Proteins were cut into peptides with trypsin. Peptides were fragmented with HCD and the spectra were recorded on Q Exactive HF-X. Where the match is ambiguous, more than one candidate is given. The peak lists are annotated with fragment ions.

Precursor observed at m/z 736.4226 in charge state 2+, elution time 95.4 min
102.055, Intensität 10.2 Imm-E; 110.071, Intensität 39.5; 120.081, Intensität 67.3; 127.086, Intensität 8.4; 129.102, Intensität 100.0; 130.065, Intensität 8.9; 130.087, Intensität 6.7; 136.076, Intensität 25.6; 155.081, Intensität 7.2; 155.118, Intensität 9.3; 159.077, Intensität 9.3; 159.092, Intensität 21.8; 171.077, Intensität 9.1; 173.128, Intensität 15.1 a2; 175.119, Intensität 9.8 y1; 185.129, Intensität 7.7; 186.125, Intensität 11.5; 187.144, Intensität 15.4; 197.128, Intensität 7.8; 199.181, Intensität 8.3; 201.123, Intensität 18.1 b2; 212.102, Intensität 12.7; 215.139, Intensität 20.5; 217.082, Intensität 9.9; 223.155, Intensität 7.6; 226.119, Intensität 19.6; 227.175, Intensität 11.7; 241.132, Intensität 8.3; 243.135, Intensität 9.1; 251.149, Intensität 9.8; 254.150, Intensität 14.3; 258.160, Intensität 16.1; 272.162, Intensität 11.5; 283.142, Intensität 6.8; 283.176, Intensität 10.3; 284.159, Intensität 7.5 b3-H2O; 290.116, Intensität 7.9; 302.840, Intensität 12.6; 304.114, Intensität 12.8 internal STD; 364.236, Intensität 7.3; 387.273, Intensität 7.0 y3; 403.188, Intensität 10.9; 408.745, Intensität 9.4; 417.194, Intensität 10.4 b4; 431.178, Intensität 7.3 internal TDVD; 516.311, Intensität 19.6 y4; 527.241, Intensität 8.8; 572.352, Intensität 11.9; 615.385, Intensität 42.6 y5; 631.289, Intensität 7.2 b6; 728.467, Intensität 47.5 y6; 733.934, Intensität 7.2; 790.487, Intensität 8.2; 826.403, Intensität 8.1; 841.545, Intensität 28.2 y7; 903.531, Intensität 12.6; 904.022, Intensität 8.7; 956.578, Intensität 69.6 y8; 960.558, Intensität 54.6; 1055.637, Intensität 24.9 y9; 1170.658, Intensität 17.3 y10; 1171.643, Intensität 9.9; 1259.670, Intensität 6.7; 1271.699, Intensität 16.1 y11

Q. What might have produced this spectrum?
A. LSTDVDLIVEVLR [99%]

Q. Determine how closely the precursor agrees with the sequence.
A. The theoretical value, m/z 736.4220, yields a relative error of +0.9 ppm.